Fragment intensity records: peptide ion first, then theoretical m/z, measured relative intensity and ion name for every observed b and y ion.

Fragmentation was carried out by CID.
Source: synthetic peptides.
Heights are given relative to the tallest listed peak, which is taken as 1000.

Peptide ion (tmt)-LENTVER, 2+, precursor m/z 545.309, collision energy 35
-----
175.119, 410 <y1>
304.162, 50 <y2>
343.254, 180 <b1>
374.185, 20 <y6^2+>
403.230, 70 <y3>
472.297, 380 <b2>
504.278, 110 <y4>
586.340, 170 <b3>
618.321, 390 <y5>
687.387, 530 <b4>
747.363, 320 <y6>
786.456, 570 <b5>
915.498, 1000 <b6>
-----

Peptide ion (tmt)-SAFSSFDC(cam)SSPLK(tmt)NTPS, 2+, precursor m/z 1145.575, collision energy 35
-----
388.239, 44 <b2>
535.308, 118 <b3>
622.340, 132 <b4>
709.372, 88 <b5>
717.858, 29 <y11^2+>
775.451, 118 <y5>
856.440, 147 <b6>
888.535, 74 <y6>
936.982, 397 <b13^2+>
951.959, 88 <y15^2+>
971.467, 1000 <b7>
985.588, 309 <y7>
987.477, 88 <y16^2+>
994.003, 603 <b14^2+>
1044.527, 926 <b15^2+>
1072.620, 309 <y8>
1093.054, 147 <b16^2+>
1131.498, 88 <b8>
1159.652, 103 <y9>
1218.530, 162 <b9>
1305.562, 147 <b10>
1319.683, 515 <y10>
1434.710, 132 <y11>
1515.699, 88 <b12>
1581.778, 44 <y12>
1668.810, 88 <y13>
1755.842, 74 <y14>
1902.911, 29 <y15>
1973.948, 15 <y16>
-----

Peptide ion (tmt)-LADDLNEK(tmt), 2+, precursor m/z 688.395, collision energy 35
-----
343.254, 186 <b1>
376.276, 221 <y1>
414.291, 151 <b2>
481.753, 23 <y6^2+>
505.318, 116 <y2>
517.272, 23 <y7^2+>
529.318, 837 <b3>
619.361, 151 <y3>
644.345, 1000 <b4>
732.445, 837 <y4>
757.429, 128 <b5>
847.472, 744 <y5>
871.472, 105 <b6>
962.499, 151 <y6>
1000.515, 233 <b7>
1033.536, 372 <y7>
-----

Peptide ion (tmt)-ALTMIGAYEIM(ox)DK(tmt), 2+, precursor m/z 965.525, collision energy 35
-----
376.276, 833 <y1>
414.291, 333 <b2>
515.339, 500 <b3>
646.380, 833 <b4>
759.464, 1000 <b5>
816.485, 667 <b6>
880.465, 167 <y5>
887.522, 667 <b7>
1043.528, 167 <y6>
1050.586, 500 <b8>
1171.587, 833 <y8>
1179.628, 333 <b9>
1284.671, 333 <y9>
1292.712, 167 <b10>
1516.759, 167 <y11>
1554.775, 333 <b12>
-----

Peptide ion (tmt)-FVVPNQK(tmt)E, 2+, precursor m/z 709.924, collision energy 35
-----
377.239, 230 <b1>
422.740, 10 <y5^2+>
476.307, 460 <b2>
505.318, 50 <y2>
575.375, 580 <b3>
633.377, 50 <y3>
636.397, 190 <b7^2+>
747.420, 30 <y4>
786.471, 20 <b5>
844.473, 1000 <y5>
914.530, 20 <b6>
943.541, 250 <y6>
1042.609, 160 <y7>
-----

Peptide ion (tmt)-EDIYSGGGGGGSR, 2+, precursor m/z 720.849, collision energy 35
-----
302.644, 10 <y8^2+>
319.172, 10 <y3>
359.213, 160 <b1>
376.194, 70 <y4>
433.215, 30 <y5>
474.240, 1000 <b2>
490.237, 30 <y6>
547.258, 50 <y7>
587.324, 230 <b3>
604.280, 90 <y8>
691.312, 220 <y9>
750.387, 190 <b4>
837.419, 120 <b5>
854.375, 270 <y10>
894.441, 60 <b6>
951.462, 80 <b7>
967.459, 760 <y11>
1008.484, 60 <b8>
1065.505, 100 <b9>
1082.486, 220 <y12>
1122.526, 70 <b10>
1179.548, 50 <b11>
1266.580, 70 <b12>
-----

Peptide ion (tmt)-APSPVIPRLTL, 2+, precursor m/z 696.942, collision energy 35
-----
300.197, 20 <y5^2+>
301.207, 390 <b1>
398.260, 10 <b2>
454.800, 40 <y8^2+>
485.292, 80 <b3>
524.329, 160 <b8^2+>
546.842, 10 <y10^2+>
580.871, 40 <b9^2+>
582.345, 70 <b4>
599.388, 160 <y5>
631.395, 60 <b10^2+>
681.413, 130 <b5>
712.472, 50 <y6>
794.497, 330 <b6>
811.540, 10 <y7>
908.593, 140 <y8>
995.625, 40 <y9>
1092.678, 1000 <y10>
-----

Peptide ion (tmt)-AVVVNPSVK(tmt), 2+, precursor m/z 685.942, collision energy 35
-----
301.207, 330 <b1>
376.276, 380 <y1>
400.276, 590 <b2>
475.344, 130 <y2>
499.344, 720 <b3>
562.376, 90 <y3>
598.413, 630 <b4>
659.429, 1000 <y4>
712.456, 740 <b5>
773.472, 670 <y5>
809.508, 30 <b6>
872.540, 540 <y6>
896.540, 80 <b7>
971.609, 440 <y7>
995.609, 120 <b8>
1070.677, 220 <y8>
-----

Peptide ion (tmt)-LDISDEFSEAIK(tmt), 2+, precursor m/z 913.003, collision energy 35
-----
343.254, 80 <b1>
376.276, 370 <y1>
458.281, 760 <b2>
489.360, 170 <y2>
560.397, 340 <y3>
571.365, 190 <b3>
627.824, 10 <y9^2+>
658.397, 140 <b4>
689.440, 120 <y4>
741.880, 20 <y11^2+>
773.424, 1000 <b5>
776.472, 200 <y5>
902.467, 200 <b6>
923.540, 210 <y6>
1049.535, 160 <b7>
1052.583, 750 <y7>
1136.567, 80 <b8>
1167.609, 120 <y8>
1254.641, 400 <y9>
1265.610, 330 <b9>
1336.647, 350 <b10>
1367.726, 500 <y10>
1449.731, 290 <b11>
1482.753, 220 <y11>
-----